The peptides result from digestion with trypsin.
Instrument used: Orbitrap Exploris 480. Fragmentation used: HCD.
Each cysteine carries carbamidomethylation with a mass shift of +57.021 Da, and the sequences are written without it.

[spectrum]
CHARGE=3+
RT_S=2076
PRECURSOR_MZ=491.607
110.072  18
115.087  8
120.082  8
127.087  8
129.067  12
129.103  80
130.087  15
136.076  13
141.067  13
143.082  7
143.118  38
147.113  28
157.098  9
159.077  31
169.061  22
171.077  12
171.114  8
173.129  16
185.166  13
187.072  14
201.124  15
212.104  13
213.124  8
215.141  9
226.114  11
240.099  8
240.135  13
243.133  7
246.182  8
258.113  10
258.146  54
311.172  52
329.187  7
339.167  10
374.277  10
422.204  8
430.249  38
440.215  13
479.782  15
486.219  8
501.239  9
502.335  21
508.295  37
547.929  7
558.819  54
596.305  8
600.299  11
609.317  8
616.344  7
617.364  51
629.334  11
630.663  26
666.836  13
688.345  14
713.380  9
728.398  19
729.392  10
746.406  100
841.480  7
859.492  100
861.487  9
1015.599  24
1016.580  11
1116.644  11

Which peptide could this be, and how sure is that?
EGAVTGVIEDQKVK
Est. probability: 0.99
Other candidates: none close

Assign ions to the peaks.
147.113 [y(1)], 246.182 [y(2)], 374.277 [y(3)], 502.335 [y(4)], 617.364 [y(5)], 746.406 [y(6)], 859.492 [y(7)], 430.249 [y(7)^2+], 479.782 [y(8)^2+], 508.295 [y(9)^2+], 558.819 [y(10)^2+], 187.072 [b(2)], 258.113 [b(3)], 129.103 [y(1)-H2O], 130.087 [y(1)-NH3], 728.398 [y(6)-H2O], 841.480 [y(7)-H2O], 169.061 [b(2)-H2O], 240.099 [b(3)-H2O], 339.167 [b(4)-H2O], 440.215 [b(5)-H2O], 596.305 [b(7)-H2O], 159.077 [a(2)], 129.067 [internal GA], 143.118 [internal AV-CO], 157.098 [internal GV], 171.114 [internal AV], 173.129 [internal VT-CO], 201.124 [internal VT], 215.141 [internal IE-CO], 240.135 [internal VTG-H2O], 243.133 [internal IE], 258.146 [internal VTG], 486.219 [internal IEDQ]

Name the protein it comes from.
Titin (TTN, A0ABM5EUM0, Pogona vitticeps), residues 1772 to 1785.

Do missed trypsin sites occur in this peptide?
The missed-cleavage count is 1, with no cut after K12.

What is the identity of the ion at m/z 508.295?
The ion y(9)^2+ gives the peak at m/z 508.295; it corresponds to the last 9 residues (GVIEDQKVK), charge 2+.

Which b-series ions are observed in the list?
b2 and b3.